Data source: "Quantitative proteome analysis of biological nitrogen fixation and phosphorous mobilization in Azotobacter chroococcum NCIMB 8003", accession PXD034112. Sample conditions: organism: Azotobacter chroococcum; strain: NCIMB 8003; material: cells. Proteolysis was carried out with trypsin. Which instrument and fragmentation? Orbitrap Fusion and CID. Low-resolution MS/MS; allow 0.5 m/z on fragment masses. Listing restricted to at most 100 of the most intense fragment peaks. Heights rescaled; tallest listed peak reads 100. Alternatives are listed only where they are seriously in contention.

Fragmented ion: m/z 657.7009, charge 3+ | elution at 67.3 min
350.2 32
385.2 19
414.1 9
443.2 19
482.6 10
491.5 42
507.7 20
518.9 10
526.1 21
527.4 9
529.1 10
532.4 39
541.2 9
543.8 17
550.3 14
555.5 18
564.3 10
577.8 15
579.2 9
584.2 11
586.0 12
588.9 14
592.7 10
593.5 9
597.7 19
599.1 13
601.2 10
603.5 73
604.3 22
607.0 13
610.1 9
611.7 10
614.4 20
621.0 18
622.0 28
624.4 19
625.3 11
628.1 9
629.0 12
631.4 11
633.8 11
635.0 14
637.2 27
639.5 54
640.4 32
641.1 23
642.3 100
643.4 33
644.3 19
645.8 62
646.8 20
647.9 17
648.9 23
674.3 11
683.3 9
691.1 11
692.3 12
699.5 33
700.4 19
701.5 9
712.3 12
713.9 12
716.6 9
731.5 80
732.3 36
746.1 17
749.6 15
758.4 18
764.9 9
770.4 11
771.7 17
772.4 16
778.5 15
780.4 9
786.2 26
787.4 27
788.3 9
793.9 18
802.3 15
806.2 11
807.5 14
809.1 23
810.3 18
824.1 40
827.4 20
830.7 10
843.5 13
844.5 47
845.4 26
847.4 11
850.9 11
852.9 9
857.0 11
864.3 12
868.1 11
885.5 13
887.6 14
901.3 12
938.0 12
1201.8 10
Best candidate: ERDQLKDEIIQAFLPR
Conf.: 0.50
Other possibilities: ERDQIKDEIIQAFLPR, 0.50
Labelled peaks, assuming the first: {"y4": 532.4, "b9++": 564.3, "y5": 603.5, "y5 M+1": 604.3, "b10++": 621.0, "b5-H2O": 624.4, "b5": 642.3, "b5 M+1": 643.4, "y6": 731.5, "y6 M+1": 732.3, "b6": 770.4, "y13++": 786.2, "y14++": 843.5, "y7": 844.5, "y7 M+1": 845.4, "b7": 885.5}